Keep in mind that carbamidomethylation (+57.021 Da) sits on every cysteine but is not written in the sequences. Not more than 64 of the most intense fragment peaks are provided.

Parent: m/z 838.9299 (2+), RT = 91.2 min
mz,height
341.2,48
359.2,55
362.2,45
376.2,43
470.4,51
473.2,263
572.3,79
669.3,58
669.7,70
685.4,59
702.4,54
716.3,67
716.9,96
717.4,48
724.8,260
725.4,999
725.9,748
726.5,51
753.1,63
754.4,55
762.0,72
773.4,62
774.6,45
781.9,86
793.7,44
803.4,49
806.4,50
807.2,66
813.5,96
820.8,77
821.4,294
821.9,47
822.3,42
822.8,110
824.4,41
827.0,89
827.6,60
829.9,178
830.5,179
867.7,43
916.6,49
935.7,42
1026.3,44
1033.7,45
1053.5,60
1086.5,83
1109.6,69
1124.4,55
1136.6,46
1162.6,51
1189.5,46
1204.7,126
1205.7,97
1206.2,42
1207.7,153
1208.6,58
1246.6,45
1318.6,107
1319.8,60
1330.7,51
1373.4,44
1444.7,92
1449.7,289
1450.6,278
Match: NLPYTQFQIVNPDK [near certain, 99%]
PTMs: none
Calculated mass: 1675.8570 Da
Mass error: -7.0 ppm
From protein: Ubiquitin fusion degradation protein 1 homolog (AB1Y20_009155, A0AB34K4V5)
Residues: 78-91
Neutral mass: 1675.845 Da
Residues whose order the peaks leave open: P3-Y4, T5-Q6, I9-V10, P12-K14
Explained peaks: 341.2 y_3-H2O; 359.2 y_3; 470.4 b_4-H2O; 473.2 y_4; 685.4 y_6; 717.4 b_6; 725.4 y_12²⁺; 781.9 y_13²⁺; 813.5 y_7; 829.9 p-H2O²⁺; 1189.5 y_10; 1204.7 b_10; 1205.7 b_10 M+1; 1318.6 b_11; 1319.8 b_11 M+1; 1449.7 y_12; 1450.6 y_12 M+1

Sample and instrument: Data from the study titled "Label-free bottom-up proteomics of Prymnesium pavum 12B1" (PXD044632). The biological material was derived from Prymnesium parvum. The sample: strain: 12B1; material: lyophilized cell pellet; extract: tryptic peptides (urea/SDS lysate). The protease here was trypsin. Instrument used: Orbitrap Fusion. Fragmentation used: CID. Fragments were measured at unit resolution, so match them within 0.5 m/z.